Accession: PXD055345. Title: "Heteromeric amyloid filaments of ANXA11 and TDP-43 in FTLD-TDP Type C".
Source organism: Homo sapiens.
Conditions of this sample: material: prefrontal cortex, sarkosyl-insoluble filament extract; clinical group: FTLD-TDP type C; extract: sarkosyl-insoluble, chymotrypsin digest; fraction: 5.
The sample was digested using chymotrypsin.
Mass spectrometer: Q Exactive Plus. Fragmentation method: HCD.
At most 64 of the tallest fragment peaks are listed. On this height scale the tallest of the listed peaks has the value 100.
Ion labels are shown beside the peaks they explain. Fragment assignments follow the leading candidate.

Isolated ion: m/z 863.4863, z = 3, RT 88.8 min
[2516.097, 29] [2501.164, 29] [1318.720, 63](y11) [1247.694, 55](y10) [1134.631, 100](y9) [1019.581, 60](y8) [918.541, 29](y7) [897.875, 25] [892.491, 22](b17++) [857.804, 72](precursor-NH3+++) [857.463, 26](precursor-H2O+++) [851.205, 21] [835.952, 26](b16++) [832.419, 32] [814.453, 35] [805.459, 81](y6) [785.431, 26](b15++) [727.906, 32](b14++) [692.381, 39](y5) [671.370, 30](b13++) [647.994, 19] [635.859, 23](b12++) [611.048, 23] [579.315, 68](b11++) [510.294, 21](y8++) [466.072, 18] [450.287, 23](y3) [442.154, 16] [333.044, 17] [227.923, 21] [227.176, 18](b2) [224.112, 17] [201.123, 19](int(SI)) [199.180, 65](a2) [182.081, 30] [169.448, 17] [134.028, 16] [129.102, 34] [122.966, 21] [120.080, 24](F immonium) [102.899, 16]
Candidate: IIGDRQTGKTSIAIDTIINQKRF - fairly high, 90%
Modified residues: none; Calculated mass: 2587.4446 Da; Mass error: -2.9 ppm; Source protein: ATP synthase F(1) complex subunit alpha, mitochondrial (ATP5F1A, P25705); Location: 210-232; Taxon: Homo sapiens